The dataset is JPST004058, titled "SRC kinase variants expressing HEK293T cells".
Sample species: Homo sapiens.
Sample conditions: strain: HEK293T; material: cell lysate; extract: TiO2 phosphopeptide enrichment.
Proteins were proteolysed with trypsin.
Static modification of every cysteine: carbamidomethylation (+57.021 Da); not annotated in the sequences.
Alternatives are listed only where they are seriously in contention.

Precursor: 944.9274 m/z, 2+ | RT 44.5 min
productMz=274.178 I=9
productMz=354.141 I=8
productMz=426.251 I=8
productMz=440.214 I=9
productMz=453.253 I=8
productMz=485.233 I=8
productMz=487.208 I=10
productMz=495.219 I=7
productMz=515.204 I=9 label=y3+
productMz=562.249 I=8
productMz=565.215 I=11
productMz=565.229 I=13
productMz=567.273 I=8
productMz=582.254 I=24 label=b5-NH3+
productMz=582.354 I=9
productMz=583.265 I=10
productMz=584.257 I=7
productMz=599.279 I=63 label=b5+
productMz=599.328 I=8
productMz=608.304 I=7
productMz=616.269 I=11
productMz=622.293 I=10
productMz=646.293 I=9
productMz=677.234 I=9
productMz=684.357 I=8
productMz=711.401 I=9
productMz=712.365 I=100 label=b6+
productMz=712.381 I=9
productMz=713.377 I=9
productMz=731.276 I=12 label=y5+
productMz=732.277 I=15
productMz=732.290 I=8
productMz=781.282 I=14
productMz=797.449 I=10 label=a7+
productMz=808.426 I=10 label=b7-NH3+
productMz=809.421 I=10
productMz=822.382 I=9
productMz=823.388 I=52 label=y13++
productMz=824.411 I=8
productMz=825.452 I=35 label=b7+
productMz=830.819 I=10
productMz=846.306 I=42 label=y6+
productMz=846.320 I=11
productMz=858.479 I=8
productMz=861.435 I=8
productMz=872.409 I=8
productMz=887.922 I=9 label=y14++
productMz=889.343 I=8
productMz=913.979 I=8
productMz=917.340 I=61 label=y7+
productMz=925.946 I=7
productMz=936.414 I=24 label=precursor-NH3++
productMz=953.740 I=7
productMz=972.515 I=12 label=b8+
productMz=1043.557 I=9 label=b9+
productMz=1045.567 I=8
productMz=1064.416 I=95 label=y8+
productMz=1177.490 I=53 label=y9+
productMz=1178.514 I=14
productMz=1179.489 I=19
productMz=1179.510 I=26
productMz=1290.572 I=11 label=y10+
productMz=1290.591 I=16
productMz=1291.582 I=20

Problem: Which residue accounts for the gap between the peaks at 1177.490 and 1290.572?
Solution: Observed 113.082, residue mass 113.084, matched to leucine or isoleucine (L/I).

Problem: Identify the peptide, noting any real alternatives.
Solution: NENQLIIFADDTY(+79.97)PR (0.99)

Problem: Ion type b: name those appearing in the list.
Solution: b5, b6, b7, b8 and b9.